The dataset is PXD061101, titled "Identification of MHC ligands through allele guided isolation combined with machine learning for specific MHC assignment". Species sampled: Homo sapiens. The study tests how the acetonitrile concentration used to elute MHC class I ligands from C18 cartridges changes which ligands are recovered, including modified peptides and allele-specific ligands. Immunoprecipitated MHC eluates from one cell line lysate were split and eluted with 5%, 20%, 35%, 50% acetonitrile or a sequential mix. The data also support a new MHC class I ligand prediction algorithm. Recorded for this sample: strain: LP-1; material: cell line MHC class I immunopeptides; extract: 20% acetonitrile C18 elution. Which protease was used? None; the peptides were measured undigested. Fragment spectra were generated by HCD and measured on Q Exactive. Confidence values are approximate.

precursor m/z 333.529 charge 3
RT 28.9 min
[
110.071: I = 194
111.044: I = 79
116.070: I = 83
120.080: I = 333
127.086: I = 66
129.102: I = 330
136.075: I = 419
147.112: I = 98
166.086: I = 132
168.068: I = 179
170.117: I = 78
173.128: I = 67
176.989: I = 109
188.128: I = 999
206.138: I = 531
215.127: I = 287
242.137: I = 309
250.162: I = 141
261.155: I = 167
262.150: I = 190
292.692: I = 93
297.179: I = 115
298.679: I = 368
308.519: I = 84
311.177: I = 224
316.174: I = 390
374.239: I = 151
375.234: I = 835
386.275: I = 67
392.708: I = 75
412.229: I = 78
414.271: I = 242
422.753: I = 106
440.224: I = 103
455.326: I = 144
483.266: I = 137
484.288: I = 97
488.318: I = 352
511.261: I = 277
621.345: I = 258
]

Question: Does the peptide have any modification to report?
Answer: The answer is no.

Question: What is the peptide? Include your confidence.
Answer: GPREALSRL
Probability correct: 0.99

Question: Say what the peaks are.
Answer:
y3 +SRL 375.234
y4 +L 488.318
y7 2+ +REA 422.753
b4 440.224
b5 +A 511.261
a2 127.086
a4 412.229
a5 483.266

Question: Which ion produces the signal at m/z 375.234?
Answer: m/z 375.234 = y3; the last 3 residues (SRL), charge 1+.